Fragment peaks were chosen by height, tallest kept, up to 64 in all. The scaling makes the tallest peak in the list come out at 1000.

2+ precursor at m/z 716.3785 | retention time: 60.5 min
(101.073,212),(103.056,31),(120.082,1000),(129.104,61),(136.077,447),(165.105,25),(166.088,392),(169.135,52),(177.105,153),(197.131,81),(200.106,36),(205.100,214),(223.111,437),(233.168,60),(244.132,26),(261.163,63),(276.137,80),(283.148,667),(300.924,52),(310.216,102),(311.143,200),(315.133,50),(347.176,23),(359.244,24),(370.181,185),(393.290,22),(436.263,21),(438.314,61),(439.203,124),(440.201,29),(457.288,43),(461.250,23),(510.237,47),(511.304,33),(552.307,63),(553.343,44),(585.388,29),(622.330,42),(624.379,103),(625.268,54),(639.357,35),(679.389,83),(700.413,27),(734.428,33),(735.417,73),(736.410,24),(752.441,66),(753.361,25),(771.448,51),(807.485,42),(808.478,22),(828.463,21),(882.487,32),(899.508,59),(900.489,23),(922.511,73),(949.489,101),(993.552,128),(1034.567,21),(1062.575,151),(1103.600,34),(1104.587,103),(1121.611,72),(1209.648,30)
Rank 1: YFQADKPVIFGF
Match probability: 0.99
Modified residues: none
Chemical formula: C72H98N14O17
Calculated monoisotopic mass: 1430.7234 Da
Error: +13.3 ppm
Observed mass: 1430.742 Da
Ions assigned: [(120.082, "imm F"), (283.148, "a2+"), (136.077, "imm Y"), (223.111, "y2+"), (166.088, "y1+"), (205.100, "y2-H2O+"), (101.073, "imm Q"), (311.143, "b2+"), (370.181, "y3+"), (1062.575, "b9+"), (993.552, "y9+"), (439.203, "b3+"), (1104.587, "y10-NH3+"), (310.216, "int. PVI"), (949.489, "b8+"), (679.389, "y6+"), (197.131, "int. PV"), (276.137, "int. FQ"), (922.511, "y8+"), (1121.611, "y10+"), (552.307, "y10-H2O++"), (261.163, "int. IF"), (438.314, "int. KPVI"), (233.168, "int. IF-CO"), (625.268, "b5+"), (169.135, "int. PV-CO"), (315.133, "int. QAD"), (510.237, "b4+"), (457.288, "int. PVIF"), (807.485, "y7+"), (200.106, "int. QA"), (1103.600, "y10-H2O+"), (1209.648, "b10+"), (244.132, "int. DK"), (753.361, "b6+"), (347.176, "int. FQA")]

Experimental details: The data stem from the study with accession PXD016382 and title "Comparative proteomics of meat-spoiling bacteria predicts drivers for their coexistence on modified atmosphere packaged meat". Sample conditions: material: bacterial cells; medium: meat simulation medium; time: exponential growth phase. The digest was prepared with trypsin. The peptide ions were fragmented by HCD; the mass spectrometer was Q Exactive HF-X.